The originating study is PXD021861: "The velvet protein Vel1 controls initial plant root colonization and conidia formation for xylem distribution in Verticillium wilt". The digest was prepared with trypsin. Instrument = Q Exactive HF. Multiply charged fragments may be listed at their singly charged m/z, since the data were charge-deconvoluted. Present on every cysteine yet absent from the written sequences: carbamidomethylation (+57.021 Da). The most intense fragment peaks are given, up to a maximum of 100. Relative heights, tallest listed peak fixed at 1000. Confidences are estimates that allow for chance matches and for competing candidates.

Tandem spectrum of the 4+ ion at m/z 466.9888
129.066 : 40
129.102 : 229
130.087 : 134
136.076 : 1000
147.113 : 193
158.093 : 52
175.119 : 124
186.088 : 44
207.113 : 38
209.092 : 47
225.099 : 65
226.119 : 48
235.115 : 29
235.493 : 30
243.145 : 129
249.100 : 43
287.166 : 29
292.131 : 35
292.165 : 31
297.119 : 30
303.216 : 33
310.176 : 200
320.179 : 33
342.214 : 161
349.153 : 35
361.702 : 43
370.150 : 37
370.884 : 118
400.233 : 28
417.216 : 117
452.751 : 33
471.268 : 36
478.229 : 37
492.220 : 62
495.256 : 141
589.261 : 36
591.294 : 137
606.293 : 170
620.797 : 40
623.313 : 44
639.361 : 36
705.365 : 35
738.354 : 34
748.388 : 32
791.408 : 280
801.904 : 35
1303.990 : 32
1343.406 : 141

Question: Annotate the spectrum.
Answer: 147.113 -> y1 +K, 310.176 -> y2 +Y, 495.256 -> y4 +NA, 623.313 -> y5 +Q, 243.145 -> b2 +NK, 342.214 -> b3 +V, 705.365 -> b6 +PEH, 417.216 -> b7(2+) +Q, 129.102 -> y1-H2O, 130.087 -> y1-NH3, 292.165 -> y2-H2O, 478.229 -> y4-NH3, 606.293 -> y5-NH3, 226.119 -> b2-NH3, 158.093 -> internal-NA-CO, 186.088 -> internal-NA, 292.131 -> internal-YQ, 349.153 -> internal-NAY, 492.220 -> internal-PEHQ, 738.354 -> internal-PEHQVF, 136.076 -> immonium Y

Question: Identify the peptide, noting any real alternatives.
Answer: NKVPEHQVFYQNAYK, probability 99%

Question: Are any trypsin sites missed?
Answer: 1, namely after K2.

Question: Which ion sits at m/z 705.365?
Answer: That's b6 at m/z 705.365, in other words the first 6 residues (NKVPEH), charge 1+.

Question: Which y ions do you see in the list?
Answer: y1, y2, y4 and y5.

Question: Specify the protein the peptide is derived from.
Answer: Uncharacterized protein (BJF96_g9598, A0A2J8E272), residues 8 to 22.